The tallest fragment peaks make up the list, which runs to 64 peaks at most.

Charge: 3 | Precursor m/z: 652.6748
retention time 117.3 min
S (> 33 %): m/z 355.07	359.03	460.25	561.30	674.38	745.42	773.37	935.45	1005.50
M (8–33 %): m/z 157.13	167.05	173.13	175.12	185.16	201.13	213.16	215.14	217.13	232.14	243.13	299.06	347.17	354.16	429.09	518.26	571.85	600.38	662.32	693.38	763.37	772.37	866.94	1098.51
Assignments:
| m/z | ion |
|---|---|
| 175.12 | y1 +R |
| 347.17 | y2 +D[Carbamidomethyl] |
| 460.25 | y3 +L |
| 561.30 | y4 +T |
| 674.38 | y5 +I |
| 745.42 | y6 +A |
| 935.45 | b8 |
| 1098.51 | b9 +Y |
ID: ATNIDKEYYLAITLD[Carbamidomethyl]R 70%

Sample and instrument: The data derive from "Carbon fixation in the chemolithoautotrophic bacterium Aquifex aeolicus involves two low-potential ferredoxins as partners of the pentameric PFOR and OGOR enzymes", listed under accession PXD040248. The sample under study is from Aquifex aeolicus. Experimental condition: strain: VF5; material: cells; medium: SME mineral medium with H2/CO2 and thiosulfate; time: late exponential phase; extract: soluble fraction. Proteolysis: trypsin. MS2 spectra: HCD, acquired on Q Exactive.